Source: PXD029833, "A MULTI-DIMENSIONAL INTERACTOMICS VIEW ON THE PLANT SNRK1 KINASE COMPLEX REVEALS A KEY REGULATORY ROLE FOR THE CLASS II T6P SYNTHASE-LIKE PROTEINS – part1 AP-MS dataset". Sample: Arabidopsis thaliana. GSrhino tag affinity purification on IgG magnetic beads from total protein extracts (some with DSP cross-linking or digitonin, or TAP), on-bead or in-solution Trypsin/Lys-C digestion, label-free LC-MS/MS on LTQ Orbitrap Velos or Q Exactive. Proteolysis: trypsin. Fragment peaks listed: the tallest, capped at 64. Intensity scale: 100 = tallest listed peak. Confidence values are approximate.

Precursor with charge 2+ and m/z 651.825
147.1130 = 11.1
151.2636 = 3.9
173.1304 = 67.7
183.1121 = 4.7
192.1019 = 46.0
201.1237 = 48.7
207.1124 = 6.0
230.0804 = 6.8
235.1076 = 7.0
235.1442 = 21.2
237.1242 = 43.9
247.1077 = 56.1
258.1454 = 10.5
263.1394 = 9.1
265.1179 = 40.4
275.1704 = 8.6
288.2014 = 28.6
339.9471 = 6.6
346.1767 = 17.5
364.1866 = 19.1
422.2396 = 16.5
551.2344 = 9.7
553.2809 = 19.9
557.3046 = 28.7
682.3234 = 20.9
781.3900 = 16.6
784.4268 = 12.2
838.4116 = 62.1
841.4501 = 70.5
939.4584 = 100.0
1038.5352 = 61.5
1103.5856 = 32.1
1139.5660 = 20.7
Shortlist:
1. YTVTGVEMFQK (0.99)
Theoretical neutral mass: 1301.6326 Da; Explained intensity: 62%; Stretches of unproven order: none
Annotation:
147.1130 = 11.1 = y1
151.2636 = 3.9 = ?
173.1304 = 67.7 = ?
183.1121 = 4.7 = internal TV-H2O
192.1019 = 46.0 = ?
201.1237 = 48.7 = internal TV
207.1124 = 6.0 = ?
230.0804 = 6.8 = ?
235.1076 = 7.0 = ?
235.1442 = 21.2 = ?
237.1242 = 43.9 = a2
247.1077 = 56.1 = b2-H2O
258.1454 = 10.5 = y2-NH3
263.1394 = 9.1 = ?
265.1179 = 40.4 = b2
275.1704 = 8.6 = y2
288.2014 = 28.6 = ?
339.9471 = 6.6 = ?
346.1767 = 17.5 = b3-H2O
364.1866 = 19.1 = b3
422.2396 = 16.5 = y3
551.2344 = 9.7 = ?
553.2809 = 19.9 = y4
557.3046 = 28.7 = ?
682.3234 = 20.9 = y5
781.3900 = 16.6 = y6
784.4268 = 12.2 = ?
838.4116 = 62.1 = y7
841.4501 = 70.5 = ?
939.4584 = 100.0 = y8
1038.5352 = 61.5 = y9
1103.5856 = 32.1 = ?
1139.5660 = 20.7 = y10